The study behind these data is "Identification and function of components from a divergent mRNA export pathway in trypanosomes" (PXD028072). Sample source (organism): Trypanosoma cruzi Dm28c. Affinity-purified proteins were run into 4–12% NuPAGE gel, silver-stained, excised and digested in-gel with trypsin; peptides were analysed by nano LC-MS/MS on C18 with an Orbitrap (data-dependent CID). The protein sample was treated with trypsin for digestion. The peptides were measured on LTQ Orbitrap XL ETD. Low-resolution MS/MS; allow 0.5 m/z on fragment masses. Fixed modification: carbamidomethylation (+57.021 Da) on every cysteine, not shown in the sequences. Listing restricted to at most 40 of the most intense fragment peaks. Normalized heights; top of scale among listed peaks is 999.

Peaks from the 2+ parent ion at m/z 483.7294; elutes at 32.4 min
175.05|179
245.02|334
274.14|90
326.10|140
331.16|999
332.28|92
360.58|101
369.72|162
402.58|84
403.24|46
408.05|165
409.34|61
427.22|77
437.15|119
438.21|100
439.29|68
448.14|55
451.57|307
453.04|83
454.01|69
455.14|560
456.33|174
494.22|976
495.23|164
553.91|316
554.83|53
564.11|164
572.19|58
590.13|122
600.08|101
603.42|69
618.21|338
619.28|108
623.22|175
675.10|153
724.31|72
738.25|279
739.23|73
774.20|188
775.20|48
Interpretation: EVDEYGVR, 99%
Mods: none
Formula: C41H63N11O16
Theoretical neutral mass: 965.4454 Da
Matched intensity: 64%
Ions assigned:
- 175.05: y1
- 274.14: y2
- 326.10: b3-H2O
- 331.16: y3
- 369.72: y6++
- 455.14: b4-H2O
- 456.33: b4-H2O M+1
- 494.22: y4
- 495.23: y4 M+1
- 618.21: b5-H2O
- 619.28: b5-H2O M+1
- 623.22: y5
- 675.10: b6-H2O
- 738.25: y6
- 739.23: y6 M+1
- 774.20: b7-H2O
- 775.20: b7-H2O M+1